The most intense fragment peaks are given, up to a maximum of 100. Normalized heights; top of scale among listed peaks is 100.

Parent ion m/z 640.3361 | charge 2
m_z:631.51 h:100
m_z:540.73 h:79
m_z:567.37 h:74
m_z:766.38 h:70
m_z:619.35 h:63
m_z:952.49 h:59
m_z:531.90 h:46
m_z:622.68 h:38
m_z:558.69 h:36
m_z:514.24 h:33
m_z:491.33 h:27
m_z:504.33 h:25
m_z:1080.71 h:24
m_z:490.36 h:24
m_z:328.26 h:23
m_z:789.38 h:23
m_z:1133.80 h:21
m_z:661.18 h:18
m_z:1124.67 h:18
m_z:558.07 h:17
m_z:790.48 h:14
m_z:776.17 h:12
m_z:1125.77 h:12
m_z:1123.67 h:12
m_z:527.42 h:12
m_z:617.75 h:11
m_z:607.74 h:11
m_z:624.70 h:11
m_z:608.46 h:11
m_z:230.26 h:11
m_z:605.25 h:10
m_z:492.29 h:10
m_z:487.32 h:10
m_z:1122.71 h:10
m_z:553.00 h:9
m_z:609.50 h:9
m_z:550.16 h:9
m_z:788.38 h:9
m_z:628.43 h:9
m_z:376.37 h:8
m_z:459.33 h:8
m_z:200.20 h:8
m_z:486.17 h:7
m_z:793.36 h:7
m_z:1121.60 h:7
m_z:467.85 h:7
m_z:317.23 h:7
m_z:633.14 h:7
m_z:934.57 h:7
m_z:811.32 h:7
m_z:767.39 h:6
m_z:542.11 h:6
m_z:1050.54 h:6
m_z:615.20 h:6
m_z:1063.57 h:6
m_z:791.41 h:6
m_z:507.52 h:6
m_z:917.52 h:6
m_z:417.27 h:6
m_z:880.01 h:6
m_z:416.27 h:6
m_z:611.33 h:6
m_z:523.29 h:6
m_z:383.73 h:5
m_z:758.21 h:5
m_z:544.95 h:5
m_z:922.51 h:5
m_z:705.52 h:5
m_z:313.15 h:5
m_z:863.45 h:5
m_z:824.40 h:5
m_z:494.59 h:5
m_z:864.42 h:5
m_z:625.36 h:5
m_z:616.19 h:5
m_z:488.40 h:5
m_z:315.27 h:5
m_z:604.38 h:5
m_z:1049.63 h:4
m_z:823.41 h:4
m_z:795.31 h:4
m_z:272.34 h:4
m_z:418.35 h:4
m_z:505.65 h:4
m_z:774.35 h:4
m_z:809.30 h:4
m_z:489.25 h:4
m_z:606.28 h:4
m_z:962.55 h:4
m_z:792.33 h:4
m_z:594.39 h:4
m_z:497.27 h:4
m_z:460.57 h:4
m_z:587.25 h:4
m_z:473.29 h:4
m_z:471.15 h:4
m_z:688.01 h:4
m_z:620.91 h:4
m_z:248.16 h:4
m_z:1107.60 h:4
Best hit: AQQWFDK(+229.16)Q - confident, 99%
Mods: a TMT 6/10/11-plex tag on K7 | Chemical formula: C56[13C]4H87N14[15N]O16 | Share of listed intensity explained: 51% | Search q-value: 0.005 | Neutral mass: 1278.658 Da | Stretches of unproven order: A1-Q2
Ion assignments:
ion	m/z
precursor-H2O^2	631.51
y6^2	540.73
b7^2	567.37
y4	766.38
y3	619.35
y5	952.49
y6-H2O^2	531.90
b4	514.24
y2	504.33
y6	1080.71
b3	328.26
b7	1133.80
b5	661.18
b6	776.17
y2-NH3	487.32
b2	200.20
y5-H2O	934.57
y4 iso1	767.39
y6-NH3	1063.57
b4-NH3	497.27

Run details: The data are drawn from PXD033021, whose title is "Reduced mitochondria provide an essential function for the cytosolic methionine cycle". organism=Paratrimastix pyriformis. Experimental condition: material: cells; tmt channels: differential centrifugation subcellular fractions (LOPIT). The sample was digested using trypsin. Recorded with CID fragmentation (instrument: Orbitrap Fusion). Fragment masses are of low resolution, good to about 0.5 m/z.